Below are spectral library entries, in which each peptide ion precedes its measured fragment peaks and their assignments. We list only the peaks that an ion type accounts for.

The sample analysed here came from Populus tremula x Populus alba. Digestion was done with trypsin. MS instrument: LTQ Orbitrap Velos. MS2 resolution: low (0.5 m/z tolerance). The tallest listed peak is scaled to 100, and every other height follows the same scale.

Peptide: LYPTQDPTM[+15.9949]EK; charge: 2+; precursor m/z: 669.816
249.20	5	a(2)
277.20	3	b(2)
475.16	2	b(4)
531.92	100	y(9)^2+
621.35	6	y(5)
660.99	7	parent-18^2+
736.45	6	y(6)
864.57	3	y(7)
865.56	2	y(7) M+1
965.59	3	y(8)
1062.67	20	y(9)
Confidence in the match: confident, 99%

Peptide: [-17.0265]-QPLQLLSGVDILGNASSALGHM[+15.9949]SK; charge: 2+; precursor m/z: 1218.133
450.22	25	b(4)
563.37	69	b(5)
564.34	20	b(5) M+1
575.35	27	y(5)
676.48	55	b(6)
677.51	16	b(6) M+1
688.39	15	y(6)
745.50	16	b(7)-18
759.50	26	y(7)
763.55	14	b(7)
802.43	22	b(8)-18
808.54	12	y(16)^2+
846.56	11	y(8)
919.68	16	b(9)
933.60	20	y(9)
1175.66	100	y(12)
1176.69	38	y(12) M+1
1288.80	42	y(13)
1289.81	28	y(13) M+1
1401.89	58	y(14)
1402.85	28	y(14) M+1
1414.01	14	b(14)-18
1503.00	19	b(15)
1517.00	25	y(15)
1672.99	28	y(17)
1673.95	15	y(17) M+1
1760.11	48	y(18)
Confidence in the match: confident, 99%

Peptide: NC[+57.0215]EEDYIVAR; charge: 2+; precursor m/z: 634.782
228.09	11	y(2)-18
229.08	13	y(2)-17
246.13	14	y(2)
258.04	5	b(2)-17
275.09	18	b(2)
345.24	26	y(3)
376.16	36	a(3)
404.24	10	b(3)
458.32	21	y(4)
625.94	100	parent-18^2+
736.30	25	y(6)
865.48	49	y(7)
866.45	14	y(7) M+1
924.41	19	b(7)
925.43	9	b(7) M+1
976.59	8	y(8)-18
994.57	75	y(8)
995.57	19	y(8) M+1
1023.51	16	b(8)
Confidence in the match: confident, 99%

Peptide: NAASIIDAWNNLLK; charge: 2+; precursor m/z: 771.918
326.18	15	b(4)-18
344.20	5	b(4)
439.27	33	b(5)-18
457.15	15	b(5)
487.38	13	y(4)
552.41	9	b(6)-18
570.36	14	b(6)
601.40	41	y(5)
602.42	7	y(5) M+1
685.45	10	b(7)
739.40	17	b(8)-17
787.50	39	y(6)
788.57	11	y(6) M+1
858.51	40	y(7)
859.61	13	y(7) M+1
924.60	7	b(9)-18
925.53	10	b(9)-17
942.56	8	b(9)
956.64	8	y(8)-17
973.56	84	y(8)
974.60	53	y(8) M+1
1056.64	6	b(10)
1069.70	8	y(9)-17
1086.67	100	y(9)
1087.72	45	y(9) M+1
1199.81	17	y(10)
1200.83	10	y(10) M+1
1265.70	5	b(12)-18
1266.76	5	b(12)-17
1283.84	13	b(12)
1286.87	34	y(11)
1287.85	25	y(11) M+1
1357.89	12	y(12)
1358.84	5	y(12) M+1
1396.85	12	b(13)
1397.92	12	b(13) M+1
Confidence in the match: confident, 99%